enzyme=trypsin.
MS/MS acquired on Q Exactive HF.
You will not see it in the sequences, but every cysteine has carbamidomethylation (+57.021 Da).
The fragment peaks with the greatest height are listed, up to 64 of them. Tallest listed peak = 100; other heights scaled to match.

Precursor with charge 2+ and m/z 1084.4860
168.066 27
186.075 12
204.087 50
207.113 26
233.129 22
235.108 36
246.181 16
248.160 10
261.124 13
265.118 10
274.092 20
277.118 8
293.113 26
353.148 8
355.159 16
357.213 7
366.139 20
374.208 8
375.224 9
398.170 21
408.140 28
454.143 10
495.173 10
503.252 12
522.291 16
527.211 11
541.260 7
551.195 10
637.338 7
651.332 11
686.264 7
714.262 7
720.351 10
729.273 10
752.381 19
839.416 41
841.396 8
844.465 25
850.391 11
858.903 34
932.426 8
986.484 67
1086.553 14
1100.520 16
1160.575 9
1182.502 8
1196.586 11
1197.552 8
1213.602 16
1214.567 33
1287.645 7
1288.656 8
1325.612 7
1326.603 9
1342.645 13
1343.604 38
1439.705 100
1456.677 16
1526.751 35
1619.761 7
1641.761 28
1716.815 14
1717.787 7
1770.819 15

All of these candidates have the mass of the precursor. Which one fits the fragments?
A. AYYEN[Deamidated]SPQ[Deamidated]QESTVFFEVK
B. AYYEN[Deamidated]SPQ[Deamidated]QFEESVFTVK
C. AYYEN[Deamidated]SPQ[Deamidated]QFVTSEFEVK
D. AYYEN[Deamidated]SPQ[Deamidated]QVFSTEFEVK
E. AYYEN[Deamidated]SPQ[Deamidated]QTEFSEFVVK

D fits best.

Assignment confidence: 95%
Fragment matches:
207.113,a(2)
235.108,b(2)
246.181,y(2)
265.118,int(YE-CO)
277.118,int(EF)
293.113,int(YE)
355.159,int(PQ[Deamidated]Q)
357.213,y(3)-H2O
375.224,y(3)
398.170,b(3)
408.140,int(YEN[Deamidated])
495.173,int(YEN[Deamidated]S)
522.291,y(4)
527.211,b(4)
651.332,y(5)
720.351,y(12)²⁺
729.273,b(6)
752.381,y(6)
839.416,y(7)
986.484,y(8)
1182.502,b(10)
1196.586,y(10)-NH3
1213.602,y(10)
1325.612,y(11)-NH3
1342.645,y(11)
1439.705,y(12)
1526.751,y(13)
1641.761,y(14)
1770.819,y(15)